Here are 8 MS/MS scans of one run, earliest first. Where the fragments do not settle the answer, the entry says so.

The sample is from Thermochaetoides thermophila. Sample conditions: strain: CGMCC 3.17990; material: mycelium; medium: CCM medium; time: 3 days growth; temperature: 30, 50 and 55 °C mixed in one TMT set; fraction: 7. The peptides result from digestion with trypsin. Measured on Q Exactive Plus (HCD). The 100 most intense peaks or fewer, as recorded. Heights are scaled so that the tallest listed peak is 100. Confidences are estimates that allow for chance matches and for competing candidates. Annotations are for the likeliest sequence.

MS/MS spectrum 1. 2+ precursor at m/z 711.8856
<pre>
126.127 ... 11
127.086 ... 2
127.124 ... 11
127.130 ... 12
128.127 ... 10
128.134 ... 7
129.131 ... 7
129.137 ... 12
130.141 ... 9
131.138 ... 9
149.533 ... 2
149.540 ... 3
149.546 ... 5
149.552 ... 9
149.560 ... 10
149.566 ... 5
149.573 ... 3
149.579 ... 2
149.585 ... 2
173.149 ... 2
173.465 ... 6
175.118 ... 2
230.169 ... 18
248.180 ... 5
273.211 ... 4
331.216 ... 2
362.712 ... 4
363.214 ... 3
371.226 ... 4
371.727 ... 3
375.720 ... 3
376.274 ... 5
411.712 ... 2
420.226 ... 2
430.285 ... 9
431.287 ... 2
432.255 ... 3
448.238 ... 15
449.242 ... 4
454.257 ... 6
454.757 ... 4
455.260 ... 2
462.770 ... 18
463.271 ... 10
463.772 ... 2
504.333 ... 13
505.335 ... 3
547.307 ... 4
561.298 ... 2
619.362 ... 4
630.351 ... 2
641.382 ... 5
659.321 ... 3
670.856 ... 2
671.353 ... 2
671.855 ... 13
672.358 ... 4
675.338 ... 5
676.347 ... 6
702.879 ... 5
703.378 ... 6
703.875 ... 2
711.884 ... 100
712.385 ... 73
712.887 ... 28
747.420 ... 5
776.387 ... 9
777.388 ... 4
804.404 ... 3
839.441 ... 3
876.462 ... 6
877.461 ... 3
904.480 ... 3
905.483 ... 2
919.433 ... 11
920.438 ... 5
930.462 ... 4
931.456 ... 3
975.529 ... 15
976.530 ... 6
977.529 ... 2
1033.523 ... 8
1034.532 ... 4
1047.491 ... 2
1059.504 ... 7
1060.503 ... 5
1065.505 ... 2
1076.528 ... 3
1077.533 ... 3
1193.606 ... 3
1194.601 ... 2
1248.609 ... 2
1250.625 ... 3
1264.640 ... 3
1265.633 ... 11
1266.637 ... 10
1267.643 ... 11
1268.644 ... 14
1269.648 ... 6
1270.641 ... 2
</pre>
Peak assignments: y1 +K[TMT6plex] = 376.274; y2 +Q = 504.333; y3 +D = 619.362; y4 +Q = 747.420; y5 +E = 876.462; y6 +V = 975.529; b1 +[TMT6plex]-W[Dioxidation] = 448.238; b2 +V = 547.307; b3 +E = 676.347; b4 +Q = 804.404; b5 +D = 919.433; b6 +Q = 1047.491; precursor-H2O^2+ = 702.879; precursor^2+ = 711.884; intact tag = 230.169; reporter = 126.127; reporter = 127.124; reporter = 127.130; reporter = 128.127; reporter = 128.134; reporter = 129.131; reporter = 129.137; reporter = 130.141; reporter = 131.138; b1 iso1 = 449.242; y2 iso1 = 505.335; precursor-H2O^2+ iso1 = 703.378; precursor-H2O^2+ iso2 = 703.875; precursor^2+ iso1 = 712.385; precursor^2+ iso2 = 712.887; y5 iso1 = 877.461; b5 iso1 = 920.438; y6 iso1 = 976.530; y6 iso2 = 977.529
Ranked matches:
- [TMT6plex]-W[Dioxidation]VEQDQK[TMT6plex]: 90%

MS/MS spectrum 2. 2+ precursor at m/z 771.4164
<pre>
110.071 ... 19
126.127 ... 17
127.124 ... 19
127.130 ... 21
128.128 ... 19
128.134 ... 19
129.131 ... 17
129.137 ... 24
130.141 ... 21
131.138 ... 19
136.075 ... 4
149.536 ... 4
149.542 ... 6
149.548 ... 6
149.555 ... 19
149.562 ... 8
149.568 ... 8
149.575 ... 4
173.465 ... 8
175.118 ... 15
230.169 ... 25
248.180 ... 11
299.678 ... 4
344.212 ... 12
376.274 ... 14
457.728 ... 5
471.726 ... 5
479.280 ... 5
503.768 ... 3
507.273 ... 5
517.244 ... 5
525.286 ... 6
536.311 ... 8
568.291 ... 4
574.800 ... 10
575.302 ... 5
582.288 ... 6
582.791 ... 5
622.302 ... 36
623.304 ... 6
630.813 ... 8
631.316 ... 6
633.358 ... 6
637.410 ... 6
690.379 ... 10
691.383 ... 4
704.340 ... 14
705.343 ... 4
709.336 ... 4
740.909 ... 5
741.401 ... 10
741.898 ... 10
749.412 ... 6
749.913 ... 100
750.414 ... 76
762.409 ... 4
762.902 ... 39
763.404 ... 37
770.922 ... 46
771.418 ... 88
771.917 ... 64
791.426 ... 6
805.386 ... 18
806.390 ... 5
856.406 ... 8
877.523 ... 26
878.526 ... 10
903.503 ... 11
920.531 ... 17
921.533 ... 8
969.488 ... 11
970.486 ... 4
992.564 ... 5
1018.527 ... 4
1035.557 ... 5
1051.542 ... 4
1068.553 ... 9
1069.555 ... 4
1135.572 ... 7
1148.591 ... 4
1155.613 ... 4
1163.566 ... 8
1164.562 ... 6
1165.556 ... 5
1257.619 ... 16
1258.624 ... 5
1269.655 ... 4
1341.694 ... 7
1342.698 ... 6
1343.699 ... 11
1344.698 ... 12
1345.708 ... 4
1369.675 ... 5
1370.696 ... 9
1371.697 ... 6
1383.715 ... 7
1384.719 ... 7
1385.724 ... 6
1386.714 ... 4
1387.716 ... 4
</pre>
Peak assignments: y1 +K[TMT6plex] = 376.274; b3 +[TMT6plex]-DGD = 517.244; precursor-NH3^2+ = 762.409; imm. Y = 136.075; intact tag = 230.169; reporter = 126.127; reporter = 127.124; reporter = 127.130; reporter = 128.128; reporter = 128.134; reporter = 129.131; reporter = 129.137; reporter = 130.141; reporter = 131.138
Ranked matches:
- [TMT6plex]-DGDYSVALDK[TMT6plex] as its M+1 isotope: 75%

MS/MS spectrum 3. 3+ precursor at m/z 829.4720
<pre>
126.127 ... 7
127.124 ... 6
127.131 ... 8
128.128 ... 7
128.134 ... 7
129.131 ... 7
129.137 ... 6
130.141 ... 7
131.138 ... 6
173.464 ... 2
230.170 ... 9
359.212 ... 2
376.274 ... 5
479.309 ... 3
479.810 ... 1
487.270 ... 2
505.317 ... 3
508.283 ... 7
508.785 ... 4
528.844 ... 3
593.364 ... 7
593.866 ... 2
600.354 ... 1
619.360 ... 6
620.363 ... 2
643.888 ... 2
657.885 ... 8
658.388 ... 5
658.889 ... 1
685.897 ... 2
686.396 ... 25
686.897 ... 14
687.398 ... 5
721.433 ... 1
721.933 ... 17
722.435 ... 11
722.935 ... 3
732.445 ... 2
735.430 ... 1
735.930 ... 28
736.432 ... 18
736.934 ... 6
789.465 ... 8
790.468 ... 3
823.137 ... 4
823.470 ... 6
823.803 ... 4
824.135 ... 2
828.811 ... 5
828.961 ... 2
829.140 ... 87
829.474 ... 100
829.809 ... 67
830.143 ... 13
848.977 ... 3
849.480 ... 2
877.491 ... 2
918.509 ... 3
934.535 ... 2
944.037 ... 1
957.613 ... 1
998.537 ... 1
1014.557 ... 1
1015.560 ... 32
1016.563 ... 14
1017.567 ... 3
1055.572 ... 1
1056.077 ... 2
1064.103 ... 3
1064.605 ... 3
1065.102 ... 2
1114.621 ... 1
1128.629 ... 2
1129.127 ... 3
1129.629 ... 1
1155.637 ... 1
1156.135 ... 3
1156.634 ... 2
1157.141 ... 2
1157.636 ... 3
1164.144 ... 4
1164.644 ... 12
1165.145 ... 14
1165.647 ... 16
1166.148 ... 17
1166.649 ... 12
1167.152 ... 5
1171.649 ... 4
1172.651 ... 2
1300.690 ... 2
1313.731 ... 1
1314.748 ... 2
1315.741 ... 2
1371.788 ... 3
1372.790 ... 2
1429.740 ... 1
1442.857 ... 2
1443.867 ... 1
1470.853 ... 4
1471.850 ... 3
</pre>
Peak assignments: y1 +K[TMT6plex] = 376.274; y2 +E = 505.317; y3 +N = 619.360; y4 +L = 732.445; y5 +G = 789.465; y6 +E = 918.509; y7 +P = 1015.560; y7^2+ = 508.283; y8 +V = 1114.621; y9 +G = 1171.649; y10 +E = 1300.690; y11 +E = 1429.740; y16^2+ = 1064.103; b1 +[TMT6plex]-E = 359.212; b3 +GA = 487.270; b4 +L = 600.354; b5 +K[TMT6plex] = 957.613; b5^2+ = 479.309; b6^2+ +V = 528.844; b7^2+ +E = 593.364; b8^2+ +E = 657.885; b9 +G = 1371.788; b9^2+ = 686.396; b10 +V = 1470.853; b10^2+ = 735.930; b12^2+ +PE = 848.977; b13^2+ +G = 877.491; b16^2+ +LNE = 1055.572; y7-NH3 = 998.537; y13-H2O^2+ = 934.535; a10 = 1442.857; precursor-H2O^3+ = 823.137; precursor^3+ = 829.140; intact tag = 230.170; reporter = 126.127; reporter = 127.124; reporter = 127.131; reporter = 128.128; reporter = 128.134; reporter = 129.131; reporter = 129.137; reporter = 130.141; reporter = 131.138; b5^2+ iso1 = 479.810; y7^2+ iso1 = 508.785; b7^2+ iso1 = 593.866; y3 iso1 = 620.363; b8^2+ iso1 = 658.388; b8^2+ iso2 = 658.889; b9^2+ iso1 = 686.897; b9^2+ iso2 = 687.398; b10^2+ iso1 = 736.432; b10^2+ iso2 = 736.934; y5 iso1 = 790.468; precursor-H2O^3+ iso1 = 823.470; precursor-H2O^3+ iso2 = 823.803; precursor-H2O^3+ iso3 = 824.135; precursor^3+ iso1 = 829.474; precursor^3+ iso2 = 829.809; precursor^3+ iso3 = 830.143; b12^2+ iso1 = 849.480; y7 iso1 = 1016.563; y7 iso2 = 1017.567; b16^2+ iso1 = 1056.077; y16^2+ iso1 = 1064.605; y16^2+ iso2 = 1065.102; y9 iso1 = 1172.651; b9 iso1 = 1372.790; a10 iso1 = 1443.867; b10 iso1 = 1471.850
Ranked matches:
- [TMT6plex]-EGALK[TMT6plex]VEEGVPEGLNEK[TMT6plex] as its M+1 isotope: 99%

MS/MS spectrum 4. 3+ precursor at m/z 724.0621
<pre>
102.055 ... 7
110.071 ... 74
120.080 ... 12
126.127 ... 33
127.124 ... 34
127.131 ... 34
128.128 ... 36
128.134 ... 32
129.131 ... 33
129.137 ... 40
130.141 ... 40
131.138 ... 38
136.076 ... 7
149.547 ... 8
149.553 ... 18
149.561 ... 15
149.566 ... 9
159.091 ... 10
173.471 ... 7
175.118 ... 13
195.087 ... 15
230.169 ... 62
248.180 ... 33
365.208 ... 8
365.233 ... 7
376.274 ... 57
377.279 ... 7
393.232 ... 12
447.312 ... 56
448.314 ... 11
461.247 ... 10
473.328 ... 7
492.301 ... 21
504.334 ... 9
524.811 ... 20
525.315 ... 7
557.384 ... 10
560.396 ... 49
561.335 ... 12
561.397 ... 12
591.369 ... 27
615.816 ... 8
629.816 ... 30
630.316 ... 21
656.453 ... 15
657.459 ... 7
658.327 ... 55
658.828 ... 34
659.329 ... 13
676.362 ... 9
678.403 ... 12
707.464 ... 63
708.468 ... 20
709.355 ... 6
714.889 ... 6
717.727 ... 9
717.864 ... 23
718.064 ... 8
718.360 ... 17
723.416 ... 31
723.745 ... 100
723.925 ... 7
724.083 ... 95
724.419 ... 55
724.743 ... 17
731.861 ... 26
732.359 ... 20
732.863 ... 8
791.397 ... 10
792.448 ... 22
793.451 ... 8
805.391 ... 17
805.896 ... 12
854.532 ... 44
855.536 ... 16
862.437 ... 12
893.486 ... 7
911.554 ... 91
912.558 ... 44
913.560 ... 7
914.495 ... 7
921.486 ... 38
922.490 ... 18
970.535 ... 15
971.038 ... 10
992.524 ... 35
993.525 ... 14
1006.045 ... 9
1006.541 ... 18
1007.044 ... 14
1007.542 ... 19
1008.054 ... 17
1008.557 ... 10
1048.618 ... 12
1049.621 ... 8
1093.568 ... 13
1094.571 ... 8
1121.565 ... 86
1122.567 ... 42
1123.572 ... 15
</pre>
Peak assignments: y1 +K[TMT6plex] = 376.274; y2 +A = 447.312; y3 +L = 560.396; y4 +F = 707.464; y5 +F = 854.532; y6 +G = 911.554; y7 +H = 1048.618; y7^2+ = 524.811; b1 +[TMT6plex]-Y = 393.232; b2 +V = 492.301; b3 +V = 591.369; b4 +S = 678.403; b5 +N = 792.448; b6 +E = 921.486; b7 +A = 992.524; b8 +E = 1121.565; b9^2+ +H = 629.816; b10^2+ +G = 658.327; b11^2+ +F = 731.861; b12^2+ +F = 805.391; a6 = 893.486; a8 = 1093.568; precursor-H2O^3+ = 717.727; internal HG = 195.087; imm. E = 102.055; imm. H = 110.071; imm. F = 120.080; imm. Y = 136.076; intact tag = 230.169; reporter = 126.127; reporter = 127.124; reporter = 127.131; reporter = 128.128; reporter = 128.134; reporter = 129.131; reporter = 129.137; reporter = 130.141; reporter = 131.138; y1 iso1 = 377.279; y2 iso1 = 448.314; y7^2+ iso1 = 525.315; y3 iso1 = 561.397; b9^2+ iso1 = 630.316; b10^2+ iso1 = 658.828; b10^2+ iso2 = 659.329; y4 iso1 = 708.468; precursor-H2O^3+ iso1 = 718.064; b11^2+ iso1 = 732.359; b11^2+ iso2 = 732.863; b5 iso1 = 793.451; b12^2+ iso1 = 805.896; y5 iso1 = 855.536; y6 iso1 = 912.558; y6 iso2 = 913.560; b6 iso1 = 922.490; b7 iso1 = 993.525; y7 iso1 = 1049.621; a8 iso1 = 1094.571; b8 iso1 = 1122.567; b8 iso2 = 1123.572
Ranked matches:
- [TMT6plex]-YVVSNEAEHGFFLAK[TMT6plex] as its M+1 isotope: 99%

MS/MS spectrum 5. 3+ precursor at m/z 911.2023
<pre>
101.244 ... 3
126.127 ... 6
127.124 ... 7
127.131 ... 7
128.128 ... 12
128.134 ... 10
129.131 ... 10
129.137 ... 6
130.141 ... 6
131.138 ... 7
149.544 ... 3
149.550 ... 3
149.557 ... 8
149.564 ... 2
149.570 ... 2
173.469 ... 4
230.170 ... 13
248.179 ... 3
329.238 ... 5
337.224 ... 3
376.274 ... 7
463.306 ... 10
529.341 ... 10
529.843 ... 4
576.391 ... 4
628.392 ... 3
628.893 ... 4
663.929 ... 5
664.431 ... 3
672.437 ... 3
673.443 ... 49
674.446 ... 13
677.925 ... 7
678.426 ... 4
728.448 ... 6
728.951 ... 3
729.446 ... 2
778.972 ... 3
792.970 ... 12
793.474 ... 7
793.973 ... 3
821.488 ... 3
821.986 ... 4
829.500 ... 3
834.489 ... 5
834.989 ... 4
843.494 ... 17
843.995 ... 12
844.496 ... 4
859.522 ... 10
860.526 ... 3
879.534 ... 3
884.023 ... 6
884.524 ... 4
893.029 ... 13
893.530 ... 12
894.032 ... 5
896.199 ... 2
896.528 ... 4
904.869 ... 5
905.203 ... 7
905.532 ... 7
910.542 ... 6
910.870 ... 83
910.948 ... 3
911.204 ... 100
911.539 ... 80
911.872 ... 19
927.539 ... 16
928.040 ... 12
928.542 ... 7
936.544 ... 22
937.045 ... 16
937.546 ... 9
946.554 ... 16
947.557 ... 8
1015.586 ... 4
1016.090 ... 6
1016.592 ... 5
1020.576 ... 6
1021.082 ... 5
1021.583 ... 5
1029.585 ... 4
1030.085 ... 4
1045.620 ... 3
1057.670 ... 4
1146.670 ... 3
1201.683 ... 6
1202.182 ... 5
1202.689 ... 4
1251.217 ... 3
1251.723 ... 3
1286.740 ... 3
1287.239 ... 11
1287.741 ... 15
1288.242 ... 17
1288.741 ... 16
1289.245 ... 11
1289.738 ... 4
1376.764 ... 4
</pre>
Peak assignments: y1 +K[TMT6plex] = 376.274; y2 +S = 463.306; y3 +L = 576.391; y4 +P = 673.443; y4^2+ = 337.224; y5 +W = 859.522; y6 +S = 946.554; y7 +V = 1045.620; y8 +T = 1146.670; y10 +TE = 1376.764; y14^2+ = 1016.090; y19^2+ = 1201.683; b1 +[TMT6plex]-V = 329.238; b7 = 1057.670; b7^2+ = 529.341; b9^2+ +PT = 628.392; b10^2+ +V = 677.925; b11^2+ +T = 728.448; b12^2+ +E = 792.970; b13^2+ +T = 843.494; b14^2+ +V = 893.029; b15^2+ +S = 936.544; b16^2+ +W = 1029.585; b13-H2O^2+ = 834.489; b14-H2O^2+ = 884.023; b15-H2O^2+ = 927.539; b16-H2O^2+ = 1020.576; precursor-H2O^3+ = 904.869; precursor^3+ = 910.870; intact tag = 230.170; reporter = 126.127; reporter = 127.124; reporter = 127.131; reporter = 128.128; reporter = 128.134; reporter = 129.131; reporter = 129.137; reporter = 130.141; reporter = 131.138; b7^2+ iso1 = 529.843; b9^2+ iso1 = 628.893; y4 iso1 = 674.446; b10^2+ iso1 = 678.426; b11^2+ iso1 = 728.951; b12^2+ iso1 = 793.474; b12^2+ iso2 = 793.973; b13-H2O^2+ iso1 = 834.989; b13^2+ iso1 = 843.995; b13^2+ iso2 = 844.496; y5 iso1 = 860.526; b14-H2O^2+ iso1 = 884.524; b14^2+ iso1 = 893.530; b14^2+ iso2 = 894.032; precursor-H2O^3+ iso1 = 905.203; precursor-H2O^3+ iso2 = 905.532; precursor^3+ iso1 = 911.204; precursor^3+ iso2 = 911.539; precursor^3+ iso3 = 911.872; b15-H2O^2+ iso1 = 928.040; b15-H2O^2+ iso2 = 928.542; b15^2+ iso1 = 937.045; b15^2+ iso2 = 937.546; y6 iso1 = 947.557; y14^2+ iso1 = 1016.592; b16-H2O^2+ iso1 = 1021.082; b16-H2O^2+ iso2 = 1021.583; b16^2+ iso1 = 1030.085; y19^2+ iso1 = 1202.182; y19^2+ iso2 = 1202.689
Ranked matches:
- [TMT6plex]-VGTGGVK[TMT6plex]PTVTETVSWPLSK[TMT6plex] as its M+1 isotope: 99%

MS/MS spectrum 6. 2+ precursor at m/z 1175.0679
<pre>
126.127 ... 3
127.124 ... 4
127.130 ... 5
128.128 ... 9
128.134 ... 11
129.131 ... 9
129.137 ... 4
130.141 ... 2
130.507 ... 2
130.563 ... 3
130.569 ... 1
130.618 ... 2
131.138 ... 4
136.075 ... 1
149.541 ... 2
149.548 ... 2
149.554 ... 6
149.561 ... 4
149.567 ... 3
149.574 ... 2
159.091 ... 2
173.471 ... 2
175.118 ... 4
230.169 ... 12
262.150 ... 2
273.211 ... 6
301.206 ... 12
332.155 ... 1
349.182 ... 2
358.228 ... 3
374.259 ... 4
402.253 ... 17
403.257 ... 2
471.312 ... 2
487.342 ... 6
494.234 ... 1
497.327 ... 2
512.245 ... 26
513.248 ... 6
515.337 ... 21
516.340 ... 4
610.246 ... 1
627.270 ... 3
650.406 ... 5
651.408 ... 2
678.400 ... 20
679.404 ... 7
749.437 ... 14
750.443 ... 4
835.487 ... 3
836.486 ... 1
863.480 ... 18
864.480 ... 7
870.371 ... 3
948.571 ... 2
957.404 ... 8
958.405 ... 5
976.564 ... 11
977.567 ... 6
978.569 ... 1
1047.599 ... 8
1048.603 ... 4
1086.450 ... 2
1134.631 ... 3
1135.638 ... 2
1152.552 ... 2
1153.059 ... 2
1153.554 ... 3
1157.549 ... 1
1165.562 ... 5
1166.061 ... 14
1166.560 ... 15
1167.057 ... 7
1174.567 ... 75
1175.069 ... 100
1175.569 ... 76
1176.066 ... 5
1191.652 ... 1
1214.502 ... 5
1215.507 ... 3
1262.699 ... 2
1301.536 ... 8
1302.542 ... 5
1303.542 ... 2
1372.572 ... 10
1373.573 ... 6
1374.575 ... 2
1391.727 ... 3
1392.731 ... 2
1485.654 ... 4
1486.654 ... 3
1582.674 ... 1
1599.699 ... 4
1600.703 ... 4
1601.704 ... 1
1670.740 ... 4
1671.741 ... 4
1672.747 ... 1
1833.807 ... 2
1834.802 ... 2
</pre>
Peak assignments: y1 +R = 175.118; y2 +S = 262.150; y3 +S = 349.182; y4 +Y = 512.245; y5 +D = 627.270; y7 +GW = 870.371; y8 +S = 957.404; y9 +E = 1086.450; y11 +GA = 1214.502; y12 +S = 1301.536; y13 +A = 1372.572; y14 +L = 1485.654; y15 +N = 1599.699; y16 +A = 1670.740; y17 +Y = 1833.807; b1 +[TMT6plex]-A = 301.206; b2 +T = 402.253; b3 +L = 515.337; b4 +Y = 678.400; b5 +A = 749.437; b6 +N = 863.480; b7 +L = 976.564; b8 +A = 1047.599; b9 +S = 1134.631; b10 +G = 1191.652; b11 +A = 1262.699; b12 +E = 1391.727; y3-NH3 = 332.155; y4-H2O = 494.234; y5-NH3 = 610.246; y15-NH3 = 1582.674; b3-H2O = 497.327; a1 = 273.211; a2 = 374.259; a3 = 487.342; a4 = 650.406; a6 = 835.487; a7 = 948.571; precursor-H2O^2+ = 1165.562; precursor-NH3^2+ = 1166.061; precursor^2+ = 1174.567; imm. Y = 136.075; imm. W = 159.091; intact tag = 230.169; reporter = 126.127; reporter = 127.124; reporter = 127.130; reporter = 128.128; reporter = 128.134; reporter = 129.131; reporter = 129.137; reporter = 130.141; reporter = 131.138; b2 iso1 = 403.257; y4 iso1 = 513.248; b3 iso1 = 516.340; a4 iso1 = 651.408; b4 iso1 = 679.404; b5 iso1 = 750.443; a6 iso1 = 836.486; b6 iso1 = 864.480; y8 iso1 = 958.405; b7 iso1 = 977.567; b7 iso2 = 978.569; b8 iso1 = 1048.603; b9 iso1 = 1135.638; precursor-NH3^2+ iso1 = 1166.560; precursor-NH3^2+ iso2 = 1167.057; precursor^2+ iso1 = 1175.069; precursor^2+ iso2 = 1175.569; precursor^2+ iso3 = 1176.066; y11 iso1 = 1215.507; y12 iso1 = 1302.542; y12 iso2 = 1303.542; y13 iso1 = 1373.573; y13 iso2 = 1374.575; b12 iso1 = 1392.731; y14 iso1 = 1486.654; y15 iso1 = 1600.703; y15 iso2 = 1601.704; y16 iso1 = 1671.741; y16 iso2 = 1672.747; y17 iso1 = 1834.802
Ranked matches:
- [TMT6plex]-ATLYANLASGAESGWDYSSR as its M+1 isotope: 99%

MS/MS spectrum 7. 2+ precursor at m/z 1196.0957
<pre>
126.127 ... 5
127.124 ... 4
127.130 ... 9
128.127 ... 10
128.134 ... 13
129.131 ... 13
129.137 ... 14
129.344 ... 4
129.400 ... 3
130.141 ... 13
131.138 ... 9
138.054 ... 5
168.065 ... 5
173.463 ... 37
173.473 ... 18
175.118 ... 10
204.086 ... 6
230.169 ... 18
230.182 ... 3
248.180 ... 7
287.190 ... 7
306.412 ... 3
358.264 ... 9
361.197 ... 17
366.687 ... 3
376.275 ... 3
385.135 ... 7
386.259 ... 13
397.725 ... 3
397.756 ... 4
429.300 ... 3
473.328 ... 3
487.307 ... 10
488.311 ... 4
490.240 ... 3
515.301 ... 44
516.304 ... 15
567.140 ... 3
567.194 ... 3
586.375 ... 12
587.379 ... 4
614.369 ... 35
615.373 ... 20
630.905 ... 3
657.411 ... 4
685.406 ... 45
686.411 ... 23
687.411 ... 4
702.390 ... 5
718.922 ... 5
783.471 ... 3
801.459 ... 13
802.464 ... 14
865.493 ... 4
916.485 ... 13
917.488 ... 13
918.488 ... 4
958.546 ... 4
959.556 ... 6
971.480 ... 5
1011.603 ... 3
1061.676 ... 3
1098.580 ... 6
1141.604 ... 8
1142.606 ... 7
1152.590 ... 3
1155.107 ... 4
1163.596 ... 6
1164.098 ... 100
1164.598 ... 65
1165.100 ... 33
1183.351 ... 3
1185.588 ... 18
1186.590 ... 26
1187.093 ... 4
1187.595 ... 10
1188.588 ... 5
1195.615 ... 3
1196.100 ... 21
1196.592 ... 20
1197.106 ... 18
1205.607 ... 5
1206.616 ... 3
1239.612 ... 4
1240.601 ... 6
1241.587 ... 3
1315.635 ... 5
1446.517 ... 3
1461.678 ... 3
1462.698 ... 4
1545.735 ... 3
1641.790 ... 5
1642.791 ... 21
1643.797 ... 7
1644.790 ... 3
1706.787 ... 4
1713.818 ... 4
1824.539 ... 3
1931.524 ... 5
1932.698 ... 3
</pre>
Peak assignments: y1 +R = 175.118; y2 +W = 361.197; y3 +E = 490.240; y5 +IV = 702.390; y6 +V = 801.459; y7 +D = 916.485; y10 +PGD = 1185.588; b1 +[TMT6plex]-G = 287.190; b2 +V = 386.259; b3 +E = 515.301; b4 +V = 614.369; b5 +A = 685.406; b9 = 1205.607; y14-CH4SO = 1641.790; b7-CH4SO = 865.493; b9-CH4SO = 1141.604; a2 = 358.264; a3 = 487.307; a4 = 586.375; a5 = 657.411; precursor-CH4SO^2+ = 1163.596; precursor-H2O^2+ = 1186.590; internal PGDD = 385.135; intact tag = 230.169; reporter = 126.127; reporter = 127.124; reporter = 127.130; reporter = 128.127; reporter = 128.134; reporter = 129.131; reporter = 129.137; reporter = 130.141; reporter = 131.138; a3 iso1 = 488.311; b3 iso1 = 516.304; a4 iso1 = 587.379; b4 iso1 = 615.373; b5 iso1 = 686.411; b5 iso2 = 687.411; y6 iso1 = 802.464; y7 iso1 = 917.488; y7 iso2 = 918.488; b9-CH4SO iso1 = 1142.606; precursor-CH4SO^2+ iso1 = 1164.098; precursor-CH4SO^2+ iso2 = 1164.598; precursor-CH4SO^2+ iso3 = 1165.100; precursor-H2O^2+ iso1 = 1187.093; precursor-H2O^2+ iso2 = 1187.595; b9 iso1 = 1206.616; y14-CH4SO iso1 = 1642.791; y14-CH4SO iso2 = 1643.797; y14-CH4SO iso3 = 1644.790
Ranked matches:
- [TMT6plex]-GVEVAPM[Oxidation]FEPGDDVIVEWR as its M+1 isotope: 99%

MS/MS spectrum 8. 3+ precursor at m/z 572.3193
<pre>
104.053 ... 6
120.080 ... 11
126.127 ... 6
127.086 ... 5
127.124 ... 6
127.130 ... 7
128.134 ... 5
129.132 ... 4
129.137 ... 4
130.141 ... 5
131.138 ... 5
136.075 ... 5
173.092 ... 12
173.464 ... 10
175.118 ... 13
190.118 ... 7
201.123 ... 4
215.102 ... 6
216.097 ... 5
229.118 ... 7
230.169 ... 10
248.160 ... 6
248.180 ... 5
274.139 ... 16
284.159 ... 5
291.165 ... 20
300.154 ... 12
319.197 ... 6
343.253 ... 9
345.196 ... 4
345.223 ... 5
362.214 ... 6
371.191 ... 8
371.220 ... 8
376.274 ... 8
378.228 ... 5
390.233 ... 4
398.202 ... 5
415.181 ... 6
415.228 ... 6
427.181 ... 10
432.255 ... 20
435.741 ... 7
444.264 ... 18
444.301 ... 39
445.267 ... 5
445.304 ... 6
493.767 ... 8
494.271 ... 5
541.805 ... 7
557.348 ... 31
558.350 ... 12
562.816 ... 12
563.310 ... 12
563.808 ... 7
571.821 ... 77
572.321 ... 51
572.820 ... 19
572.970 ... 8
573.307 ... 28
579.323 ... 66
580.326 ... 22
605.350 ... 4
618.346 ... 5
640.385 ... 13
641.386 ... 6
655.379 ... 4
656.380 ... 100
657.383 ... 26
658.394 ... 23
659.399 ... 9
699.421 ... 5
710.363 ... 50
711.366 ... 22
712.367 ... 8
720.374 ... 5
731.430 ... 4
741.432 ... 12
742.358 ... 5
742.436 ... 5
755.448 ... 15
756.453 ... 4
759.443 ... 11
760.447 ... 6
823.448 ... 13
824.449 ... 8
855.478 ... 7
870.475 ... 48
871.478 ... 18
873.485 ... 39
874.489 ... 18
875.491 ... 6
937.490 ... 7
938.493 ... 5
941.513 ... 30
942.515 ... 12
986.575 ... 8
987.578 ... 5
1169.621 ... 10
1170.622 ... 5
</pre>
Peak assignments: y1 +R = 175.118; y3 +GL = 345.223; y4 +S = 432.255; y5 +F = 579.323; b1 +[TMT6plex]-D = 345.196; b2 +V = 444.264; b3 +L = 557.348; b5 +TT = 759.443; b6 +N = 873.485; b7 +L = 986.575; y4-NH3 = 415.228; b4-H2O = 640.385; b5-H2O = 741.432; b6-H2O = 855.478; imm. M = 104.053; imm. F = 120.080; intact tag = 230.169; reporter = 126.127; reporter = 127.124; reporter = 127.130; reporter = 128.134; reporter = 129.132; reporter = 129.137; reporter = 130.141; reporter = 131.138; b2 iso1 = 445.267; b3 iso1 = 558.350; y5 iso1 = 580.326; b4-H2O iso1 = 641.386; b5-H2O iso1 = 742.436; b5 iso1 = 760.447; b6 iso1 = 874.489; b6 iso2 = 875.491; b7 iso1 = 987.578
Ranked matches:
- [TMT6plex]-DVLTTNLM[Oxidation]FSGLR as its M+3 isotope: 90%